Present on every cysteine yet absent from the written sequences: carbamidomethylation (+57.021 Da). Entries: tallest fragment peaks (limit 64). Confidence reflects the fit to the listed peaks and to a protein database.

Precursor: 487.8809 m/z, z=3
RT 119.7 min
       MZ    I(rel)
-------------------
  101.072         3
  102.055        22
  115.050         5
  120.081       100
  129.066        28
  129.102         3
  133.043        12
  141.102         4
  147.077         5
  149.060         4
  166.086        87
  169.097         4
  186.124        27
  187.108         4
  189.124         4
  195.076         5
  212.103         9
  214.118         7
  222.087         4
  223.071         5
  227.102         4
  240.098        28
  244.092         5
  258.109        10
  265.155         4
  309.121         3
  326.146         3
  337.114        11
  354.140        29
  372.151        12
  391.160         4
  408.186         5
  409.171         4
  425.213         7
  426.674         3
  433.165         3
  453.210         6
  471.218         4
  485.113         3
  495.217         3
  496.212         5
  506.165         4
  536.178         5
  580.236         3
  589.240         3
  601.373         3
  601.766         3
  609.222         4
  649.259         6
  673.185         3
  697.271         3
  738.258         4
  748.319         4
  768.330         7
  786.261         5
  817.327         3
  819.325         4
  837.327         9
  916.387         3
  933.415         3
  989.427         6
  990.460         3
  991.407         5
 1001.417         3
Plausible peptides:
- EQNVGGEVLCSVF and an aluminium ion in place of three protons (+23.958 Da), position not fixed by the fragments [90%]
Peak assignments:
101.072 imm. Q
102.055 a(1)
115.050 int GG
120.081 imm. F
133.043 imm. C(cam)
166.086 y(1)
169.097 int SV-H2O
186.124 int NV-CO
187.108 int SV
214.118 int NV
240.098 b(2)-H2O
258.109 b(2)
265.155 y(2)
354.140 b(3)-H2O
372.151 b(3)
453.210 b(4)-H2O
471.218 b(4)
738.258 b(7)
819.325 b(8)-H2O
837.327 b(8)
916.387 y(8)-H2O
991.407 y(9)

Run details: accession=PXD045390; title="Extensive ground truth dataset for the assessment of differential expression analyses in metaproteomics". Proteolysis was carried out with trypsin. How were the spectra acquired? On Orbitrap Exploris 480, using HCD.